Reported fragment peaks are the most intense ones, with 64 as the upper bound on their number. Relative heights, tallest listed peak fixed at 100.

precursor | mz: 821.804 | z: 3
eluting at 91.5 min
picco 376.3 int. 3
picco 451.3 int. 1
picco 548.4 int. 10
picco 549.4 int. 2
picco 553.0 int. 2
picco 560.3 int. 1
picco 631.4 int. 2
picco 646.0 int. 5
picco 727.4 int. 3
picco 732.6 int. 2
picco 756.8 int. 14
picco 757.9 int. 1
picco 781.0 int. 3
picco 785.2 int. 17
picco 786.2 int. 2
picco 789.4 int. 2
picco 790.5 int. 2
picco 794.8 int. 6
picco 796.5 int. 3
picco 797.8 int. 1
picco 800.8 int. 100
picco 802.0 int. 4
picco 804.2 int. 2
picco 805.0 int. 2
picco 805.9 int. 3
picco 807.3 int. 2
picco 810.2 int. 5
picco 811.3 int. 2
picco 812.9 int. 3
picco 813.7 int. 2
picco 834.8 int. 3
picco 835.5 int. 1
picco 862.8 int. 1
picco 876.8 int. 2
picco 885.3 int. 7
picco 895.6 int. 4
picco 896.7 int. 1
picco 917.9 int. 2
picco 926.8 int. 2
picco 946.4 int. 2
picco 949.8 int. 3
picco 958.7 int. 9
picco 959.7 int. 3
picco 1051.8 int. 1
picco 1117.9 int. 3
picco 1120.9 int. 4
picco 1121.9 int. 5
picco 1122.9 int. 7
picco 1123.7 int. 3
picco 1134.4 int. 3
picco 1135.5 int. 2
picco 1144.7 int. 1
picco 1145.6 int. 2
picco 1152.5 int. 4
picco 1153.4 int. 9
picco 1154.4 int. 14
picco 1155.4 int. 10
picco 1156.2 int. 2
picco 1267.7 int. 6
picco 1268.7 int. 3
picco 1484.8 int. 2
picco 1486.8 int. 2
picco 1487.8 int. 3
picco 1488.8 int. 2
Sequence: [+304.2071]-GPNVK[+304.2071]GEYDVTM[+15.9949]PK[+304.2071] (99%)
Elemental formula: C91[13C]21H182N20[15N]6O32S
Monoisotopic mass: 2462.3661 Da
Matched intensity: 20%
Bond coverage: 7 of 13
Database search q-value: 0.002
Source protein: Neuroblast differentiation-associated protein AHNAK (AHNAK, Q09666)
Order not fixed by the main ion series: G1-K5, G6-E7, P13-K14
Explained peaks: 548.4 y2 | 549.4 y2 13C | 553.0 b5++ | 646.0 b7++ | 727.4 b8++ | 785.2 b9++ | 796.5 y4 | 834.8 b10++ | 885.3 b11++ | 895.6 y5 | 896.7 y5 13C | 958.7 b12++

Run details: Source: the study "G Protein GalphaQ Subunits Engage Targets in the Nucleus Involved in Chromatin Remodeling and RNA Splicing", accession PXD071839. The sample was taken from Homo sapiens. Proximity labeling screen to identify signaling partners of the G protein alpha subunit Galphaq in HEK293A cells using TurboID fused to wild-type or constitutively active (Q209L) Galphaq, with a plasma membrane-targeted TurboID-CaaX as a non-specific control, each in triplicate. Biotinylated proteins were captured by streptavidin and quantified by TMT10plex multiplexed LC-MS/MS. Conditions of this sample: strain: HEK293A; material: cells; extract: streptavidin pulldown of biotinylated proteins; multiplexed conditions: Galphaq(Q209L)-TurboID, Galphaq(wild type)-TurboID, TurboID-CaaX control. Digested with trypsin. Instrument: Orbitrap Fusion (fragmentation by CID). MS2 resolution: low (0.5 m/z tolerance).